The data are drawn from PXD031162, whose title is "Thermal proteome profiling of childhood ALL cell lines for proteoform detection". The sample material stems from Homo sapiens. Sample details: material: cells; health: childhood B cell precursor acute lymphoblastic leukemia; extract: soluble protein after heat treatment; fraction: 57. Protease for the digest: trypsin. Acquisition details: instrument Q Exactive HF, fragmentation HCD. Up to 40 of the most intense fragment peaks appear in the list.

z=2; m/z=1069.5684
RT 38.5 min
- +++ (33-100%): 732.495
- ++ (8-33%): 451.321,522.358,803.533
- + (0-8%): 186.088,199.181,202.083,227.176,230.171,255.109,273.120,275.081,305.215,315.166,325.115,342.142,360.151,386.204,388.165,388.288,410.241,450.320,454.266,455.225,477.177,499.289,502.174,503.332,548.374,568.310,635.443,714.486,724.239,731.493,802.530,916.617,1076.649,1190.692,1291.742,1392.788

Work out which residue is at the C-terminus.
K (lysine).

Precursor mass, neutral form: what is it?
By the relation M = (m/z − 1.00728) × 2, M is 2137.122 Da.

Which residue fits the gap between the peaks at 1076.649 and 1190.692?
Observed difference: 114.043. Matching residue: asparagine (N). Residue mass: 114.043.

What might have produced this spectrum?
1. IISNASC[+57.0215]TTNC[+57.0215]LAPLAK[+304.2071]: 99%

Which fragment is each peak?
732.50,y4
803.53,y5
451.32,y1
522.36,y2
916.62,y6
273.12,int SNA
386.20,int ISNA
1076.65,y7
199.18,a2
635.44,y3
227.18,b2
499.29,b5
202.08,int SN
1190.69,y8
1291.74,y9
305.22,cleaved tag
477.18,int C[+57.0215]TTN
360.15,int SNAS
1392.79,y10
714.49,y4-H2O
568.31,b6-H2O
275.08,int NC[+57.0215]
388.17,int NC[+57.0215]L
186.09,int NA
410.24,b4-H2O
255.11,int SNA-H2O
315.17,int ISN

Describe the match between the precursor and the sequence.
The calculated m/z is 1069.5671, so the error is +1.2 ppm.

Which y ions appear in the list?
y1, y2, y3, y4, y5, y6, y7, y8, y9 and y10.